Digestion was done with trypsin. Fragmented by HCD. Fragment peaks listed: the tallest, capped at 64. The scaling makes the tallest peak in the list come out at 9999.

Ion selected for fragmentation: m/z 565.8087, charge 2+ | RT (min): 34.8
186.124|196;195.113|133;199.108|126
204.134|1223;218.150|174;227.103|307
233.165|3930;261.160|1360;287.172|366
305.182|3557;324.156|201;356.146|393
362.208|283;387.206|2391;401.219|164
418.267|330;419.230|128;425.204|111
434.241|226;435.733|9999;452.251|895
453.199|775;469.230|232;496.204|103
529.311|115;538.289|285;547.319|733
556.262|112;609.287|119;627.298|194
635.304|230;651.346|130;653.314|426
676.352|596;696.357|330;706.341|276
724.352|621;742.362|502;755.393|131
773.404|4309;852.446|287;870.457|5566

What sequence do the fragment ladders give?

The precursor sits at m/z 565.8087 with charge 2+, so the neutral mass is 1129.603 Da.

y series, read from the C-terminus, starting from water plus a proton (19.018):
y2 218.150: +199.132 = maybe A + K; order not shown
y3 305.182: +87.032 = S
y4 418.267: +113.085 = L/I
y6 676.352: +258.085 = tentatively E + E
y7 773.404: +97.052 = P
y8 870.457: +97.053 = P
The last y ion falls 260.15 short of MH+, which corresponds to maybe F + L/I; order not shown

So far the sequence reads (260.15 Da)PP(258.085 Da)LS(199.132 Da), with masses in place of the unread parts. Each L may be isoleucine.

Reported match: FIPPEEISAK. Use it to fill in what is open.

Gap 260.15 -> FI (260.152)
Gap 258.085 -> EE (258.085)
Gap 199.132 -> AK (199.132)
The peptide's calculated mass is 1129.602 Da.

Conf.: firm
Peak identities:
  218.150 y2
  305.182 y3
  418.267 y4
  676.352 y6
  773.404 y7
  387.206 y7++
  870.457 y8
  435.733 y8++
  261.160 b2
  287.172 y3-H2O
  755.393 y7-H2O
  852.446 y8-H2O
  233.165 a2
  195.113 internal PP
  199.108 internal PE-CO
  227.103 internal PE
  324.156 internal PPE
  356.146 internal PEE
  453.199 internal PPEE
  469.230 internal PEEI
  556.262 internal PEEIS
  627.298 internal PEEISA
  653.314 internal PPEEIS